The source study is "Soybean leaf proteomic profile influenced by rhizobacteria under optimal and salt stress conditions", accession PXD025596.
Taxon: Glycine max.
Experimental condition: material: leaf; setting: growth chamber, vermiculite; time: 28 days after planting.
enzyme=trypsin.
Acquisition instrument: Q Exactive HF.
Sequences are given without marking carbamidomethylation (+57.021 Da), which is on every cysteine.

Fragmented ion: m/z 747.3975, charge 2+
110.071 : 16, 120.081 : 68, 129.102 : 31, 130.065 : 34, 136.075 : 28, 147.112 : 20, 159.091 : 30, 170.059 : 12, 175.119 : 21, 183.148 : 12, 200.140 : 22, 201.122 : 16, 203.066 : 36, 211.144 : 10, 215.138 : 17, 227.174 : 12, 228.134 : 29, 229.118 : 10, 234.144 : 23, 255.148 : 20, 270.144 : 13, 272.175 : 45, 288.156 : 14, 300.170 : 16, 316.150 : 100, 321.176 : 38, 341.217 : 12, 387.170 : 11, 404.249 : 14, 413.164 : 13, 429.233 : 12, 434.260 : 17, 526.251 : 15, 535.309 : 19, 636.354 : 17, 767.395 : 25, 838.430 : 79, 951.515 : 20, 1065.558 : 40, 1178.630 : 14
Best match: SDLLNIAMTTLSSK
Match confidence: very high, 99%
Modified residues: none | Formula: C63H112N16O23S | Matched intensity: 62% | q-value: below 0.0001 | Neutral mass: 1492.780 Da
Assigned peaks: 147.112 = y1 +K, 234.144 = y2 +S, 321.176 = y3 +S, 434.260 = y4 +L, 535.309 = y5 +T, 636.354 = y6 +T, 767.395 = y7 +M, 838.430 = y8 +A, 951.515 = y9 +I, 1065.558 = y10 +N, 203.066 = b2 +SD, 316.150 = b3 +L, 429.233 = b4 +L, 129.102 = y1-H2O, 526.251 = b5-NH3, 288.156 = a3, 200.140 = int LN-CO, 201.122 = int LS, 215.138 = int TL, 227.174 = int LL, 228.134 = int LN, 229.118 = int DL, 341.217 = int LLN